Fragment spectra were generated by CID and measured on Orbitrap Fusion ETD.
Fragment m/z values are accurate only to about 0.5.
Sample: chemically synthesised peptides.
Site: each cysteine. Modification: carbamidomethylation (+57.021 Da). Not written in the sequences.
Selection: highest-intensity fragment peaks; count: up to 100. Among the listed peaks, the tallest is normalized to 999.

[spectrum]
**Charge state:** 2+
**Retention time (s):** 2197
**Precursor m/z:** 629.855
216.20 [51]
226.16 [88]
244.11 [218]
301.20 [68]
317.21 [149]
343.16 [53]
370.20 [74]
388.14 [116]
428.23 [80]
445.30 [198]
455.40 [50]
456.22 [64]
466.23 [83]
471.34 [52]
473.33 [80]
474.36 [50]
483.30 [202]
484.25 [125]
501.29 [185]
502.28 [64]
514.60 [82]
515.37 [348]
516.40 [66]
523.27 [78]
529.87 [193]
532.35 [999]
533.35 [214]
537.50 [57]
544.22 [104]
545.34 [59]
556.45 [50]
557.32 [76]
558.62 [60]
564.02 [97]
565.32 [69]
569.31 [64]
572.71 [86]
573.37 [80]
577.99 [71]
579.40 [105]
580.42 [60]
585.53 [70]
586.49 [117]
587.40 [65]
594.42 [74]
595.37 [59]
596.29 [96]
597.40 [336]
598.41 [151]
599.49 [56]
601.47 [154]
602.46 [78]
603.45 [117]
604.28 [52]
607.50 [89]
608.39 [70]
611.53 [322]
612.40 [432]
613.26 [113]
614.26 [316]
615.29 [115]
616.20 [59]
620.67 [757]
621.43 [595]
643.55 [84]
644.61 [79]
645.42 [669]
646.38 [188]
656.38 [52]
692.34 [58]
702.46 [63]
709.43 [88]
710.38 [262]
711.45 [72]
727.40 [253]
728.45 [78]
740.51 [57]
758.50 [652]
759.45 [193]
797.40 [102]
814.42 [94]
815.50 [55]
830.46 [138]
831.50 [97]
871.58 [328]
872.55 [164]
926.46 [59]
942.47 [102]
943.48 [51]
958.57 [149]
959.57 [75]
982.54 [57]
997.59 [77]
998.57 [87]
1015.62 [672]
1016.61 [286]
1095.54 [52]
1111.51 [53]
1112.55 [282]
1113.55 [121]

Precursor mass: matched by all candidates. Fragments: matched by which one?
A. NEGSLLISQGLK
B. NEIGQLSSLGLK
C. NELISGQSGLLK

Which one? A, NEGSLLISQGLK. Ion types: b and y; matched: 18 for A, 7 for B and 8 for C.

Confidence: 0.99
Peak labels: 216.20 a_2+, 226.16 b_2-H2O+, 244.11 b_2+, 301.20 b_3+, 317.21 y_3+, 370.20 b_4-H2O+, 388.14 b_4+, 428.23 y_4-NH3+, 445.30 y_4+, 473.33 a_5+, 483.30 b_5-H2O+, 501.29 b_5+, 502.28 b_5+ M+1, 532.35 y_5+, 533.35 y_5+ M+1, 596.29 b_6-H2O+, 614.26 b_6+, 615.29 b_6+ M+1, 620.67 prec-H2O++, 645.42 y_6+, 646.38 y_6+ M+1, 709.43 b_7-H2O+, 710.38 b_7-NH3+, 711.45 b_7-NH3+ M+1, 727.40 b_7+, 728.45 b_7+ M+1, 740.51 y_7-H2O+, 758.50 y_7+, 759.45 y_7+ M+1, 797.40 b_8-NH3+, 814.42 b_8+, 815.50 b_8+ M+1, 871.58 y_8+, 872.55 y_8+ M+1, 942.47 b_9+, 943.48 b_9+ M+1, 958.57 y_9+, 959.57 y_9+ M+1, 982.54 b_10-NH3+, 997.59 y_10-H2O+, 998.57 y_10-NH3+, 1015.62 y_10+, 1016.61 y_10+ M+1, 1095.54 b_11-NH3+, 1112.55 b_11+, 1113.55 b_11+ M+1